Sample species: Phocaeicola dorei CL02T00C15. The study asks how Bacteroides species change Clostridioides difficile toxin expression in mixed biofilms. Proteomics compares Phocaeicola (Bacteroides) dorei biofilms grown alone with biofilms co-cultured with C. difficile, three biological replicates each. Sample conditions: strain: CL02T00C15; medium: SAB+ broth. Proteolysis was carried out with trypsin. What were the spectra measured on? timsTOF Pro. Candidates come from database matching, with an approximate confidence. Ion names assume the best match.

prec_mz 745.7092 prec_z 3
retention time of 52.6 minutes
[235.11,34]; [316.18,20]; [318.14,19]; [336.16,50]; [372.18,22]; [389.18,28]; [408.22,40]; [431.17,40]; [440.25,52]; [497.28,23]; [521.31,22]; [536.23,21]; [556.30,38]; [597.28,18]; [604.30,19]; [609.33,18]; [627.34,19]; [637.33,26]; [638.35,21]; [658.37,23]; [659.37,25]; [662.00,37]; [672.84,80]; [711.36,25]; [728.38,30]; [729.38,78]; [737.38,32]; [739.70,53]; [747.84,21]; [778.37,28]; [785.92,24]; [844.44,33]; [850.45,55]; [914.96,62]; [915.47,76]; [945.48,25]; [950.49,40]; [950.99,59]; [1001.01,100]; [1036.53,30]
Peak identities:
m/z 408.22: y(3) +FNK
m/z 521.31: y(4) +I
m/z 658.37: y(5) +H
m/z 844.44: y(6) +W
m/z 945.48: y(7) +T
m/z 637.33: y(10)++ +QEA
m/z 672.84: y(11)++ +A
m/z 729.38: y(12)++ +L
m/z 785.92: y(13)++ +L
m/z 850.45: y(14)++ +E
m/z 914.96: y(15)++ +E
m/z 950.49: y(16)++ +A
m/z 1001.01: y(17)++ +T
m/z 1036.53: y(18)++ +A
m/z 235.11: b(2) +YA
m/z 336.16: b(3) +T
m/z 536.23: b(5) +AE
m/z 778.37: b(7) +EL
m/z 318.14: b(3)-H2O
m/z 389.18: b(4)-H2O
m/z 739.70: parent-H2O+++
m/z 372.18: int(EEL)
m/z 915.47: y(15)++ M+1
m/z 950.99: y(16)++ M+1
Top candidate: YATAEELLAQEATWHIFNK
Conf.: 0.99
Mods: none; Elemental formula: C103H151N25O31; Intensity explained: 70%; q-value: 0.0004; Protein match: Lipoprotein (E1J06_13170, A0AAX2R576); Location: 182-200; Taxon: Phocaeicola dorei; Neutral mass: 2234.106 Da; Order not shown by the fragments: Q10-A12, F17-K19